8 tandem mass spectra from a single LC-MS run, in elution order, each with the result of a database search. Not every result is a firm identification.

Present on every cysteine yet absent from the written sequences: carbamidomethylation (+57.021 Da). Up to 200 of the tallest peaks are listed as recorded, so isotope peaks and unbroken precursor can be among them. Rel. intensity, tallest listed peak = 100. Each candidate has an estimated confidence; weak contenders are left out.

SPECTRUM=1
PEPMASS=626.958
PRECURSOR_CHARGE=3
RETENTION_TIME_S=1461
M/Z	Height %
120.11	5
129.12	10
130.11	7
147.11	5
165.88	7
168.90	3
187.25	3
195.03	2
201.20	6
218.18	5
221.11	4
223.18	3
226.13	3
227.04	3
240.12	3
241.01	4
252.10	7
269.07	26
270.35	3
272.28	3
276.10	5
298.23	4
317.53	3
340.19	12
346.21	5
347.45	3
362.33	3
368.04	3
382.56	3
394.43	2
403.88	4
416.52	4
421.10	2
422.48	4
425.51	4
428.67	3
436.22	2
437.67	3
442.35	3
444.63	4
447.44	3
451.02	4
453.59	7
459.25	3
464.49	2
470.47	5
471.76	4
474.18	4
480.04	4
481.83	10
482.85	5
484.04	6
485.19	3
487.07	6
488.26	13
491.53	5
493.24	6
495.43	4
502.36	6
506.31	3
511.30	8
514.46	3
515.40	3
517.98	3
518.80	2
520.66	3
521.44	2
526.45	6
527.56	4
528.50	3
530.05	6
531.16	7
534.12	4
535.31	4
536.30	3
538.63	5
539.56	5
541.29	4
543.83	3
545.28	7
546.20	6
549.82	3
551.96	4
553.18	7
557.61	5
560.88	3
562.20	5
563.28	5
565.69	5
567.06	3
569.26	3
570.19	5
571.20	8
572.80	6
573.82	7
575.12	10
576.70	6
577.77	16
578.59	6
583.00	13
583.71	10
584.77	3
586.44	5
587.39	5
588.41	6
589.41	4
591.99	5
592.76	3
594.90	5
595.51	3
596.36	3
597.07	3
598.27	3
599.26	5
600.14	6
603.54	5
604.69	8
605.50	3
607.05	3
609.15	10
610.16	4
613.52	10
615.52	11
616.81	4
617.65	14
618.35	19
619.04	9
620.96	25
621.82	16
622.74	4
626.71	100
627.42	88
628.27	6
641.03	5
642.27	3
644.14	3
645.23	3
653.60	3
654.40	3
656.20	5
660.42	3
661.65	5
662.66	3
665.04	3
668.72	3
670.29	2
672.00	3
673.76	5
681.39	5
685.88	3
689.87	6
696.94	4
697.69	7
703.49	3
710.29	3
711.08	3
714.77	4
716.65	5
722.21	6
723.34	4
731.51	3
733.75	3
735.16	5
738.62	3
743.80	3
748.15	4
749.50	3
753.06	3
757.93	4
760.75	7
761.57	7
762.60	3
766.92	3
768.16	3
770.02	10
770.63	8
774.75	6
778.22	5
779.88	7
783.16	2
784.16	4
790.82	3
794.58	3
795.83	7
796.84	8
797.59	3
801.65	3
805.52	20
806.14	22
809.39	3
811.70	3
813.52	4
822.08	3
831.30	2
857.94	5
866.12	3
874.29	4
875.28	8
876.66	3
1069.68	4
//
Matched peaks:
- y1, 147.11
- y2, 218.18
- y4, 346.21
- y5, 459.25
- y7, 703.49
- y11, 1069.68
- y15²⁺, 770.02
- y16²⁺, 805.52
- y17³⁺, 583.00
- b2, 269.07
- b3, 340.19
- b9²⁺, 502.36
- b11²⁺, 588.41
- y1-H2O, 129.12
- y16-NH3²⁺ or y16-H2O²⁺, 796.84
- parent-H2O³⁺, 620.96
Leading candidate: MHACGHDGHTAMLLGAAK via the M+1 peak
Estimated probability: 99%
Chemical formula: C77H124N26O23S3; Intensity explained: 13%

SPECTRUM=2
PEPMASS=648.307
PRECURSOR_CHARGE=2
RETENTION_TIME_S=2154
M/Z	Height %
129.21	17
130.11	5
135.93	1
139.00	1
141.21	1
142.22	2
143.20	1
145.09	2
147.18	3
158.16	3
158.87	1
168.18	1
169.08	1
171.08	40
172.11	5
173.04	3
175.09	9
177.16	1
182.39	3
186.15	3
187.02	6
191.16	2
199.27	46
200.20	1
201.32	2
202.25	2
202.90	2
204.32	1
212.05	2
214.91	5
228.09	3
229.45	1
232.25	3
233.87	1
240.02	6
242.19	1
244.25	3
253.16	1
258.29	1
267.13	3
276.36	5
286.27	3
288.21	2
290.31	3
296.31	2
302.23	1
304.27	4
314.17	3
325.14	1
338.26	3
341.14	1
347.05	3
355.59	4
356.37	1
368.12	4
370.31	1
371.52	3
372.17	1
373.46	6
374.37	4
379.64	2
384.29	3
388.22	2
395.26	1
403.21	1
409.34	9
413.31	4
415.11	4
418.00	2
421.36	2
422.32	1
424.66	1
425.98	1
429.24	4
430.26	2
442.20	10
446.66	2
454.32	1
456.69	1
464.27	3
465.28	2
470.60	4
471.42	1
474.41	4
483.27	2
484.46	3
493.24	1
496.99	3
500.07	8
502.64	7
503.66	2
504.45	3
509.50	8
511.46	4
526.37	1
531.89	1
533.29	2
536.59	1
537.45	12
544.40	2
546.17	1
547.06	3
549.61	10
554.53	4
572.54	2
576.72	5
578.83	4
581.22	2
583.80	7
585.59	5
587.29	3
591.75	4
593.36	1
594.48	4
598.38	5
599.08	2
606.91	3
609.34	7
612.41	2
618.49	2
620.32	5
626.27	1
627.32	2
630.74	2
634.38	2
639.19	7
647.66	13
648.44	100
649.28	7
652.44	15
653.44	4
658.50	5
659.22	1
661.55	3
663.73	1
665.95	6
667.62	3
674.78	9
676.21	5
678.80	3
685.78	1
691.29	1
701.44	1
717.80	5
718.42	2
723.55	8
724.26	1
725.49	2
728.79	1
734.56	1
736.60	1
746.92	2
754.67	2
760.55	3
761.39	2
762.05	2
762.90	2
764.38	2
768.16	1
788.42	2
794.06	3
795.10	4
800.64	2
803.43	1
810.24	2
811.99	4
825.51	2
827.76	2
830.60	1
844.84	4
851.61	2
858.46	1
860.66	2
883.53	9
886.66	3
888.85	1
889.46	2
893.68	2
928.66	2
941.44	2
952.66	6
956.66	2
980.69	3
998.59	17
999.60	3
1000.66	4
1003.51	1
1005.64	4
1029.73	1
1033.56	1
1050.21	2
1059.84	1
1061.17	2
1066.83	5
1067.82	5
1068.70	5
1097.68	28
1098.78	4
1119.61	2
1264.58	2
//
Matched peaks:
- y2, 338.26
- y3, 409.34
- y5, 537.45
- y6, 652.44
- y7, 723.55
- y8, 883.53
- y9, 998.59
- y9²⁺, 500.07
- y10, 1097.68
- y10²⁺, 549.61
- b2, 199.27
- b4, 413.31
- y6 13C, 653.44
- y9 13C, 999.60
- y10 13C, 1098.78
Leading candidate: VVVDCAN[Deamidated]GAAYR
Estimated probability: 98%
Chemical formula: C54H86N16O19S; Intensity explained: 21%

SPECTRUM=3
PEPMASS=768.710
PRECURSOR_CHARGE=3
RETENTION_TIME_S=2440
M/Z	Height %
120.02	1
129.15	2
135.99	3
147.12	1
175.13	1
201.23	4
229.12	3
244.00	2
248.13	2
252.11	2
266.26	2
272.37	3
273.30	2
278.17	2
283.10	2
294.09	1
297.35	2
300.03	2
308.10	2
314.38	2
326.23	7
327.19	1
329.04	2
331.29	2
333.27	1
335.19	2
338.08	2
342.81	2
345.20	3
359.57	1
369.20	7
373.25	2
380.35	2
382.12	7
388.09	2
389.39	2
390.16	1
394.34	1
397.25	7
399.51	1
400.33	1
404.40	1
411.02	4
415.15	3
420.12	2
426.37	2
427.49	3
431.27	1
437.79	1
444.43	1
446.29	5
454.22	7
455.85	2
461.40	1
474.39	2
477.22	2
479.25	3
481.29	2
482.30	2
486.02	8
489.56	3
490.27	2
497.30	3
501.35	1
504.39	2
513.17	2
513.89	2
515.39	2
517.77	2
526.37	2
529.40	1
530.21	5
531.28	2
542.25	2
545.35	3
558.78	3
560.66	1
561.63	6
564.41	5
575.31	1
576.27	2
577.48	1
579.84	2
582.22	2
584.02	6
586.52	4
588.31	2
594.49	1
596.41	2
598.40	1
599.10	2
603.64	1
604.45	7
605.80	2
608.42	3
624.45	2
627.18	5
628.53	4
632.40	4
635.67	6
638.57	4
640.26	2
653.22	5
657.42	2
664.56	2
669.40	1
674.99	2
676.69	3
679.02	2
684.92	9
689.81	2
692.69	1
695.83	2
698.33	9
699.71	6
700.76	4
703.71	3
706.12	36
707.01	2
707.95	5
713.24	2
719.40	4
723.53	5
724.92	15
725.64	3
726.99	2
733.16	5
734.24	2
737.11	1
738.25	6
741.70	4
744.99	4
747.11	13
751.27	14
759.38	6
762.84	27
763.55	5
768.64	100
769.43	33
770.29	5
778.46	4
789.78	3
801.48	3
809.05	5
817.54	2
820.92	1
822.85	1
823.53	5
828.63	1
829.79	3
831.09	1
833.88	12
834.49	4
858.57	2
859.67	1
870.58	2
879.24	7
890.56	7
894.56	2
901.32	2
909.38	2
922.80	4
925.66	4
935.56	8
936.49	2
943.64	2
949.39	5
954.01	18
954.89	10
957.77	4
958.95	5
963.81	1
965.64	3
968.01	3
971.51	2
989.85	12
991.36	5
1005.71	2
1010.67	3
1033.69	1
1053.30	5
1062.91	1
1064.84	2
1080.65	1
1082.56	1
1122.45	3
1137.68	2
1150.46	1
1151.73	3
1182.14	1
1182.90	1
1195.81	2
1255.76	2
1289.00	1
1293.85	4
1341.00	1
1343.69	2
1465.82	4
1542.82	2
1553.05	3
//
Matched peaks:
- y1, 175.13
- y4, 564.41
- y6, 763.55
- y12, 1293.85
- y14, 1465.82
- y14³⁺, 489.56
- y16²⁺, 833.88
- y18²⁺, 925.66
- y19²⁺, 954.01
- y20²⁺, 989.85
- y22³⁺, 724.92
- b3, 326.23
- b4, 397.25
- b5, 454.22
- b8, 751.27
- b11, 1010.67
- b14²⁺, 635.67
- y21³⁺ or b16²⁺, 706.12
- parent-H2O³⁺, 762.84
Leading candidate: MGHAGAIISATGDSAAEKAEIM[Oxidation]R via the M+1 peak
Estimated probability: 99%
Chemical formula: C94H159N29O34S2; Intensity explained: 23%

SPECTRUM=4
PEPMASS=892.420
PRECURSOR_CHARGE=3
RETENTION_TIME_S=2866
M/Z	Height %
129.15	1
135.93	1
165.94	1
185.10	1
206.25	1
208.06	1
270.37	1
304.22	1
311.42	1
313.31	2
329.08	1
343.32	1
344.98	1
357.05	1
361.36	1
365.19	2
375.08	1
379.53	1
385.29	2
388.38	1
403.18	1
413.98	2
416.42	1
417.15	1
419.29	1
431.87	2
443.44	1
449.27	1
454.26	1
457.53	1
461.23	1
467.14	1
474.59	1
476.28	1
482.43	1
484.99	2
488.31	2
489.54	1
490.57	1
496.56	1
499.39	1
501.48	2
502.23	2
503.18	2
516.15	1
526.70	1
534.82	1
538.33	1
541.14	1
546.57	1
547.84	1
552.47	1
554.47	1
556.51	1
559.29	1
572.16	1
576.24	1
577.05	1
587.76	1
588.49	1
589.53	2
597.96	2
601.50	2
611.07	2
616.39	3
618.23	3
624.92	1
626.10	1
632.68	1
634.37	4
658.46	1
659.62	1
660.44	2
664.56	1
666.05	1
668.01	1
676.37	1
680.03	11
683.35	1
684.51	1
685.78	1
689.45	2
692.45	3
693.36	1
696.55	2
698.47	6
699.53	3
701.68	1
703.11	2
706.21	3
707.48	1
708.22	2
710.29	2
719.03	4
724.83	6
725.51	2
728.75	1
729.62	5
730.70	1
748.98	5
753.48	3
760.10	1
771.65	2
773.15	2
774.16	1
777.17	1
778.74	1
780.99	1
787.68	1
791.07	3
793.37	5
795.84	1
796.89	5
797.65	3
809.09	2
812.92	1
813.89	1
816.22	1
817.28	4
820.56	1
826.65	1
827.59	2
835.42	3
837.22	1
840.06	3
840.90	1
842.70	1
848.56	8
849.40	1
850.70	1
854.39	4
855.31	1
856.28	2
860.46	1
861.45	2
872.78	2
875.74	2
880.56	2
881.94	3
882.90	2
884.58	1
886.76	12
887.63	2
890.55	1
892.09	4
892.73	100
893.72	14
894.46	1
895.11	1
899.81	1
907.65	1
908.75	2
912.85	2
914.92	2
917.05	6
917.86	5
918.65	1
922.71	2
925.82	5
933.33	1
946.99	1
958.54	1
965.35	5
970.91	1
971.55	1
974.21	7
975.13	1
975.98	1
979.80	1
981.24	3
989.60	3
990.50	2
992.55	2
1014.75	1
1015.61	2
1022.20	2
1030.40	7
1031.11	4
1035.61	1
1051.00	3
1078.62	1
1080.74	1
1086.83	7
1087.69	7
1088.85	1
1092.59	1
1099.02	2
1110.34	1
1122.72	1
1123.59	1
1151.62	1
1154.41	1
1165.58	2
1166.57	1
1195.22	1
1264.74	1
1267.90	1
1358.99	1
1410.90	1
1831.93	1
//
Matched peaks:
- y6, 488.31
- y7, 601.50
- y8, 698.47
- y9, 827.59
- y11, 1015.61
- y13²⁺, 634.37
- y19²⁺, 974.21
- y20²⁺, 1030.40
- y21²⁺, 1086.83
- y22²⁺, 1122.72
- y24³⁺, 796.89
- y26³⁺, 854.39
- b4, 344.98
- b7, 616.39
- b19²⁺, 989.60
- b23²⁺, 1151.62
- parent-H2O³⁺, 886.76
- y8 13C, 699.53
Leading candidate: DGDGSALIIHANEDDHTSQ[Deamidated]PIGGAGAR
Estimated probability: 60%
Alternatives: DGDGSALIIHAN[Deamidated]EDDHTSQPIGGAGAR (prob. 20%); DGDGSALIIHANEDDHTSQPIGGAGAR via the M+1 peak (prob. 10%)

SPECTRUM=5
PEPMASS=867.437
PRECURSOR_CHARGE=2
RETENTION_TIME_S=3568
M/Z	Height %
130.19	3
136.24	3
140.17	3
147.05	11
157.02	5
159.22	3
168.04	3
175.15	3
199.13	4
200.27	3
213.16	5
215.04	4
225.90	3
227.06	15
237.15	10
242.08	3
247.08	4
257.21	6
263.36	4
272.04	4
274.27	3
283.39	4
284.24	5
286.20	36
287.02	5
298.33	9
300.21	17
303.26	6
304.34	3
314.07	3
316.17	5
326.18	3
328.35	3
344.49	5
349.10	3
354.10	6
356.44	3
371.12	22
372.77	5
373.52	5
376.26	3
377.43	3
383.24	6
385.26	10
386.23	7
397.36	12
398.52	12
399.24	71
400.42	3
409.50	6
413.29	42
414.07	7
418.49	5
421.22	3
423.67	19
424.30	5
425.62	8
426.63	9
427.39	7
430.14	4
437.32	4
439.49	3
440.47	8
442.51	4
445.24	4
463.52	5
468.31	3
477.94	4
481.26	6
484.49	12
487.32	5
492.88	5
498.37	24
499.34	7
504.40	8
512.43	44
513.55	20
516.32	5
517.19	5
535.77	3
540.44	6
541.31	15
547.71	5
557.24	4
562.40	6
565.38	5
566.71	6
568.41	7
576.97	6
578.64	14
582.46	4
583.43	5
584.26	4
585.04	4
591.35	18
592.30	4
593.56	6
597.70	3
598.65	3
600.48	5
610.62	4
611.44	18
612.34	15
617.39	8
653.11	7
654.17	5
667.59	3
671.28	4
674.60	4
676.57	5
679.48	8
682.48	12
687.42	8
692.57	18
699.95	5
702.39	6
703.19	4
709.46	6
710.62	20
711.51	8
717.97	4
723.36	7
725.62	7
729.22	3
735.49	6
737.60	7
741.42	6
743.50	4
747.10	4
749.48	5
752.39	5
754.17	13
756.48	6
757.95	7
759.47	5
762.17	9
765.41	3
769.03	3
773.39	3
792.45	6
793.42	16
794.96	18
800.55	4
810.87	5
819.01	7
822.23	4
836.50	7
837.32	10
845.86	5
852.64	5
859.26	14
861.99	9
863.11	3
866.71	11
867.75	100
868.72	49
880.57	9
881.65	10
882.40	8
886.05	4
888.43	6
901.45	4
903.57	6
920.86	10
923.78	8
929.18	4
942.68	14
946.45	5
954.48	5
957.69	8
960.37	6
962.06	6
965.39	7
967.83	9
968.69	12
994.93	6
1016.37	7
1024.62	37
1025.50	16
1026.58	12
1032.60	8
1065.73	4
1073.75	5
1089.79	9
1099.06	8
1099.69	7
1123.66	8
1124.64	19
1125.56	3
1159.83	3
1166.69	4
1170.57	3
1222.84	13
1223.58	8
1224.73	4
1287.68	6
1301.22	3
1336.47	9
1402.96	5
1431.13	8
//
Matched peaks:
- y1, 175.15
- y2, 303.26
- y4, 504.40
- y5, 591.35
- y7, 793.42
- y8, 880.57
- y10, 1024.62
- y11, 1123.66
- y11²⁺, 562.40
- b3, 286.20
- b4, 399.24
- b5, 512.43
- b6, 611.44
- b7, 710.62
- y4-NH3, 487.32
- b7-H2O, 692.57
- b8-H2O, 749.48
- b9-H2O, 836.50
- a6, 583.43
- a7, 682.48
- y9²⁺ or a5, 484.49
- b4 13C, 400.42
- b5 13C, 513.55
- y5 13C, 592.30
- b7 13C, 711.51
- y10 13C, 1025.50
Leading candidate: VDALIVVGSSN[Deamidated]SSNSQR
Estimated probability: 65%
Alternatives: VDALIVVGSSNSSN[Deamidated]SQR (prob. 10%); something unlisted (prob. 25%)
These differ only in where the modification sits.

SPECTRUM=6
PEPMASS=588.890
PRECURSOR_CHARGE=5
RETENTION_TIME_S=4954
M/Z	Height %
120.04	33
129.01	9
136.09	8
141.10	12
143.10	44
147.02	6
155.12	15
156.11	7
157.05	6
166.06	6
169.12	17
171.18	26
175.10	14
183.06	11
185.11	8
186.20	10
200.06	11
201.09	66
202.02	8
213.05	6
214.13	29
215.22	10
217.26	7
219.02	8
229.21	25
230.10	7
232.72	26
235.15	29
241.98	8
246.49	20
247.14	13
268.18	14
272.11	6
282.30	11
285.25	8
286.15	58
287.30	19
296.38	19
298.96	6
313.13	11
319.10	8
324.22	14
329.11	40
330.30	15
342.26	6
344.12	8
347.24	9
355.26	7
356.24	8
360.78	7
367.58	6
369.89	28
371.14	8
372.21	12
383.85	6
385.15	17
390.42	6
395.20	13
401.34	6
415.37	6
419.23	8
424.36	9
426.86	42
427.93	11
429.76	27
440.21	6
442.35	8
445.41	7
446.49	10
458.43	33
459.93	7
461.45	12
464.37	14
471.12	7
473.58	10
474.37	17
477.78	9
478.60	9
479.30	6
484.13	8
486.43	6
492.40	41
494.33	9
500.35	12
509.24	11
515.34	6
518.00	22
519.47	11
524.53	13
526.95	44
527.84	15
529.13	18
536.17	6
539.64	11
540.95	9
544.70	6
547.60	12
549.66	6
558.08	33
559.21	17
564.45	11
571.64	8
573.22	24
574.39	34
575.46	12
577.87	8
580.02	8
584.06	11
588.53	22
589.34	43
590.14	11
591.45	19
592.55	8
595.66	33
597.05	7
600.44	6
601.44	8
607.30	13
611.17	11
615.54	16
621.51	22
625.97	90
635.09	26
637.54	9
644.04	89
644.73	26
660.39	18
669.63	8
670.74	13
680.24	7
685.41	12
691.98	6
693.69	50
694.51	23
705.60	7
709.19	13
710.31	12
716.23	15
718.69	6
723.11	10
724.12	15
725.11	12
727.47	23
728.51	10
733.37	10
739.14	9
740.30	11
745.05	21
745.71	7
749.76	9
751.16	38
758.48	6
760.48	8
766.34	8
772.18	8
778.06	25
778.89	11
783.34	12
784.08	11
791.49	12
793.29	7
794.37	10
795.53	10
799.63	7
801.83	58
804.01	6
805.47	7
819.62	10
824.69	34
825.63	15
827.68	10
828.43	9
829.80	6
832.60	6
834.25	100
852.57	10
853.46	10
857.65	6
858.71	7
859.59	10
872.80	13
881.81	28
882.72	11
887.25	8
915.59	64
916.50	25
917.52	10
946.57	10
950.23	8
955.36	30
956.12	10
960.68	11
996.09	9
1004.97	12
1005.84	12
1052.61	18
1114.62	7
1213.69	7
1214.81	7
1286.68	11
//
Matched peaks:
- y1, 175.10
- y4, 574.39
- y7, 915.59
- y8, 1052.61
- y8²⁺, 526.95
- y9²⁺, 595.66
- y10, 1286.68
- y10²⁺, 644.04
- y11²⁺, 693.69
- y12²⁺, 751.16
- y13²⁺, 824.69
- y15²⁺, 955.36
- y20³⁺, 801.83
- b2, 214.13
- b3, 329.11
- b4, 442.35
- a2, 186.20
- imm. F, 120.04
- imm. Y, 136.09
- y4 13C, 575.46
- y7 13C, 916.50
Leading candidate: [Carbamyl]-GLDIPAVSHVFNFDVPHHPEDYVHR
Estimated probability: 25%
Alternatives: something unlisted (prob. 75%)

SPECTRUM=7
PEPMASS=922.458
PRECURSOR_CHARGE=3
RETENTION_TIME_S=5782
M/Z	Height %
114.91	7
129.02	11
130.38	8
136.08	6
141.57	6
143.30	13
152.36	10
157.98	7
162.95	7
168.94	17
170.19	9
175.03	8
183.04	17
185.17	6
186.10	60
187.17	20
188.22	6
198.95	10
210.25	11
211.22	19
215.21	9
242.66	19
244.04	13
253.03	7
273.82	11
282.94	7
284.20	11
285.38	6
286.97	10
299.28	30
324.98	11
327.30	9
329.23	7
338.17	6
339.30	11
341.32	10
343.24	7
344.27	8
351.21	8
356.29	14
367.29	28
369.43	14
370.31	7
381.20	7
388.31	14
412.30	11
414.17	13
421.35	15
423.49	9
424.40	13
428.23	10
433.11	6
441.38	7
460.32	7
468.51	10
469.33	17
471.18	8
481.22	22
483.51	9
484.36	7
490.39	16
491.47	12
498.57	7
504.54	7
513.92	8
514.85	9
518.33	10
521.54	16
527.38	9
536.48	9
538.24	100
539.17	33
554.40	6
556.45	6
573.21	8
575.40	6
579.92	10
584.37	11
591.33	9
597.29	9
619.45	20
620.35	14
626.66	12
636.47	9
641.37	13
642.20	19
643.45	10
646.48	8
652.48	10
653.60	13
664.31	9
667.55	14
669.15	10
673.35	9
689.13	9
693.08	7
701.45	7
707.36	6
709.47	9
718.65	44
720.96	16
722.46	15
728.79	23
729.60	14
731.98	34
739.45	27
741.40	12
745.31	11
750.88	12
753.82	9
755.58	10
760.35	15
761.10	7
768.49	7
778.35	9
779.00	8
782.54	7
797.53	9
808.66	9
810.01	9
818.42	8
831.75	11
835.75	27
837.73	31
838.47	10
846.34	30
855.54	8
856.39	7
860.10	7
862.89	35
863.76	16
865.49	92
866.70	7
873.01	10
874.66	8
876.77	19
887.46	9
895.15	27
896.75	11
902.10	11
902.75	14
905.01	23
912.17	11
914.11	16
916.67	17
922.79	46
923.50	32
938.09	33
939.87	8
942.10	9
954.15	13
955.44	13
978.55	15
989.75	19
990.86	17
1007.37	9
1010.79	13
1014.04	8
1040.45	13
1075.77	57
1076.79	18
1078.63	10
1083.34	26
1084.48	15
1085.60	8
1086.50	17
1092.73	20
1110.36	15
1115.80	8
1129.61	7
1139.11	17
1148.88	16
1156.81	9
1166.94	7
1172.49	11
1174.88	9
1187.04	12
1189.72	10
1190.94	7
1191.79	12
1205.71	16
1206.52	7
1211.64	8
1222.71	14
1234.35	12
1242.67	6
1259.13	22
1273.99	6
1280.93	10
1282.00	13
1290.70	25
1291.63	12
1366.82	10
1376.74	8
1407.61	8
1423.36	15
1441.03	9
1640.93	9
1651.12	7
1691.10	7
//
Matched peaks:
- y1, 175.03
- y4, 490.39
- y5, 619.45
- y6, 718.65
- y7, 865.49
- y8, 978.55
- y9, 1075.77
- y9²⁺, 538.24
- y11²⁺, 646.48
- y13²⁺, 731.98
- y16²⁺, 938.09
- y21²⁺, 1205.71
- y22²⁺, 1234.35
- y23²⁺, 1290.70
- b2, 186.10
- b3, 299.28
- b4, 356.29
- b5, 469.33
- b6, 584.37
- b7, 641.37
- b8, 778.35
- b12²⁺, 652.48
- b16²⁺, 846.34
- y6-NH3, 701.45
- b4-H2O, 338.17
- b4-NH3, 339.30
- a5, 441.38
- parent-H2O³⁺, 916.67
- y9 13C, 1076.79
Leading candidate: GQLGLN[Deamidated]GHLPWEGNTDPLFVEDVTR
Estimated probability: 98%
Chemical formula: C123H185N33O40; Intensity explained: 27%

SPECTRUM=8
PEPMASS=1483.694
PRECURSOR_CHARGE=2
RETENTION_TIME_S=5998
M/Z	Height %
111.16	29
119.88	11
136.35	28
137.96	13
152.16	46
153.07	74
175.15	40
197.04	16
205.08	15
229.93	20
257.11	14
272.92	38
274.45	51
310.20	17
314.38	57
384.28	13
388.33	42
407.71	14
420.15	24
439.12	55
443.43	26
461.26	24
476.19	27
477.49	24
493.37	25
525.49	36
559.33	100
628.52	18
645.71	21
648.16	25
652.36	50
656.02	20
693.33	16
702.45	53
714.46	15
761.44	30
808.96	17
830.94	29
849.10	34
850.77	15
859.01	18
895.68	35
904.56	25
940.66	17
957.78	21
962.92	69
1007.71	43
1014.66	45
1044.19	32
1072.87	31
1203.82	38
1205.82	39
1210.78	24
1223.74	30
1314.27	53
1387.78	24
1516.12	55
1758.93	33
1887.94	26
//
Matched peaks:
- y1, 175.15
- y2, 274.45
- y3, 388.33
- y5, 559.33
- y10, 1014.66
- y15, 1516.12
- b4, 461.26
- b8, 895.68
- b3-H2O, 314.38
- b4-H2O, 443.43
- imm. Y, 136.35
Leading candidate: AEMEAIYSPSELEGLSDEALAEAGNNVR via the M+1 peak
Estimated probability: 90%
Chemical formula: C124H197N33O49S; Intensity explained: 27%

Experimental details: The specimen is from Methylorubrum extorquens PA1. The sample: strain: PA1; material: bacterial cells. The protein sample was treated with trypsin for digestion. Precursors were fragmented using HCD; instrument: Orbitrap Fusion. Expect fragment mass errors of up to 0.5 m/z.